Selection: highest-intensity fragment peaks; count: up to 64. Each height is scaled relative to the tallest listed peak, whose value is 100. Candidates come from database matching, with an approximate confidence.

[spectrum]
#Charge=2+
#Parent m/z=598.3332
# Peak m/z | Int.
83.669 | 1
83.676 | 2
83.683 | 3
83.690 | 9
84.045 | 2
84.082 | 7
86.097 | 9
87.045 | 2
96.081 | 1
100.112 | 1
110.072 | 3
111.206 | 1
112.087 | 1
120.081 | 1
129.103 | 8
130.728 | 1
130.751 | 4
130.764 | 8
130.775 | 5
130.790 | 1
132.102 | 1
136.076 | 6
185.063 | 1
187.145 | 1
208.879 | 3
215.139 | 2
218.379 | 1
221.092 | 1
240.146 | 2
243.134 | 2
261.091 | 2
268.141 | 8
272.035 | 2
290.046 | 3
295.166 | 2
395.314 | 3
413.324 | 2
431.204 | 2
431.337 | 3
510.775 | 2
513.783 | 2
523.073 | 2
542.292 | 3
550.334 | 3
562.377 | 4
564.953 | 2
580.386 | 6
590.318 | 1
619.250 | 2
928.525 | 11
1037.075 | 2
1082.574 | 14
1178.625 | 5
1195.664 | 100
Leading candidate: (pyro)-QRYSKRVYI
Confidence: secure, 99%
Close rivals: none in contention
Molecular formula: C55H86N16O14 | Explained intensity: 56% | Bond coverage: 5 of 8 | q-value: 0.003 | Protein: Dolichyl-diphosphooligosaccharide--protein glycosyltransferase subunit STT3B (STT3B, Q8TCJ2) | Protein positions: 284-292 | Order not shown by the fragments: Q1-R2, S4-K5, R6-V7
Fragment assignments: {"y1": 132.102, "y2": 295.166, "y4": 550.334, "y7": 928.525, "b2": 268.141, "b3": 431.204, "a1": 84.045, "a2": 240.146, "precursor": 1195.664, "Imm-K-NH3": 84.082, "Imm-L/I": 86.097, "Imm-R-NH3": 112.087, "Imm-Y": 136.076}

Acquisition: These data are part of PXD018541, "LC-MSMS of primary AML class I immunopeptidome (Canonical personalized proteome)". Sample organism: Homo sapiens. The peptides were not produced by a protease digestion step. The spectra were recorded on Q Exactive HF.